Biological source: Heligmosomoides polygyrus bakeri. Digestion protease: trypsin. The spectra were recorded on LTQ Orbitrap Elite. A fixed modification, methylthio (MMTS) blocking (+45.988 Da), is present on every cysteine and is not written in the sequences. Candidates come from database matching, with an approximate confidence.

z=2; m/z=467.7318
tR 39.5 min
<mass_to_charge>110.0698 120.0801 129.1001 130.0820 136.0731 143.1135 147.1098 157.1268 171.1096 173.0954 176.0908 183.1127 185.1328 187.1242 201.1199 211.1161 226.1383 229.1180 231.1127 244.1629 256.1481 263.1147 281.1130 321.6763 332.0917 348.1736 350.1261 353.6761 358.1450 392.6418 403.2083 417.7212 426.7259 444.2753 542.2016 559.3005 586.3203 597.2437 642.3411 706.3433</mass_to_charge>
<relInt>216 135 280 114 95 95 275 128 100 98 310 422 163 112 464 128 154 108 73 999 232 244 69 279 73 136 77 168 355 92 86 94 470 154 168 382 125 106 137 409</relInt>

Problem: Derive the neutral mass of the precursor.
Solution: Neutral mass: 933.449 Da; formula: (m/z − 1.00728) × 2.

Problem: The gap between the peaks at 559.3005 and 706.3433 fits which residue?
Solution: The two peaks differ by 147.0428; this matches methionine (M) with oxidation, residue mass 147.0354.

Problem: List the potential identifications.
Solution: EVM[+15.9949]DSLPK (99%)

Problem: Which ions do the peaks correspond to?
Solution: [(129.10, "y1-H2O"), (201.12, "a2"), (229.12, "b2"), (244.16, "y2"), (321.68, "y6-CH4SO^2+"), (353.68, "y6^2+"), (358.15, "b3-H2O"), (403.21, "y7^2+"), (444.28, "y4"), (559.30, "y5"), (642.34, "y6-CH4SO"), (706.34, "y6")]

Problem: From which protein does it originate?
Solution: DUF148 domain-containing protein (A0A183F1W0), residues 38 to 45 (not unique: other genes encoding it, 1).

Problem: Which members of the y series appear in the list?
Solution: y2, y4, y5, y6 and y7.